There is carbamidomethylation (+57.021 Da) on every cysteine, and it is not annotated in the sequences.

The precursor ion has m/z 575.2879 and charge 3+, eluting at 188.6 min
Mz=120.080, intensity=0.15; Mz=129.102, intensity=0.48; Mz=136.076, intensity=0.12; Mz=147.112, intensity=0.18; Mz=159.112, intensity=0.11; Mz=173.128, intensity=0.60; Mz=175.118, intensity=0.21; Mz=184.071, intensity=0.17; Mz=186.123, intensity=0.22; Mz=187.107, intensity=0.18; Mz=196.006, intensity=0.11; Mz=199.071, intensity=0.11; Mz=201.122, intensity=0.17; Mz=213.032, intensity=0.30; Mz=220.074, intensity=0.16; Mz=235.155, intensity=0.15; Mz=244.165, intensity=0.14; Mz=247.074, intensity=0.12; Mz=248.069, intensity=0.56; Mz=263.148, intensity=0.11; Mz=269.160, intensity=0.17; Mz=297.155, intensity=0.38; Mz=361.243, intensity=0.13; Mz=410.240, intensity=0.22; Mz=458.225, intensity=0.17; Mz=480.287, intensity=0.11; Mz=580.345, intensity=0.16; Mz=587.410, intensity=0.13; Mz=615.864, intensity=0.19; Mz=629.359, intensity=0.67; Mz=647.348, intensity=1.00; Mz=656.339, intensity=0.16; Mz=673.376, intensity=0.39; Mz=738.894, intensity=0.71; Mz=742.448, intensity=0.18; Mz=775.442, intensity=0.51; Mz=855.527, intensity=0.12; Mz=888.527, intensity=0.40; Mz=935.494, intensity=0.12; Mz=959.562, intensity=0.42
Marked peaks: 175.118 -> y1 +R; 647.348 -> y5; 775.442 -> y6 +K; 888.527 -> y7 +I; 959.562 -> y8 +A; 480.287 -> y8++; 580.345 -> y10++ +SL; 615.864 -> y11++ +A; 673.376 -> y12++ +D; 738.894 -> y13++ +M; 248.069 -> b2 +SC; 220.074 -> a2; 173.128 -> int. SL-CO; 201.122 -> int. SL; 247.074 -> int. MD; 120.080 -> imm(F)
Sequence: SCMDASLAIKPVFER (0.99)
Formula: C74H122N20O23S2
Share of listed intensity explained: 55%
Bonds covered: 9 of 14
Taxon: Homo sapiens
Observed mass: 1722.842 Da
Stretches of unproven order: S1-C2, S6-L7, P11-E14

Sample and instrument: The origin of the sample is Homo sapiens. Recorded for this sample: strain: K562; treatment: none (nuclear proteome); extract: nuclear extract, FASP digest; method: label-free, SAX fractionation; fraction: SAX pH 11. Fragmentation was done with HCD.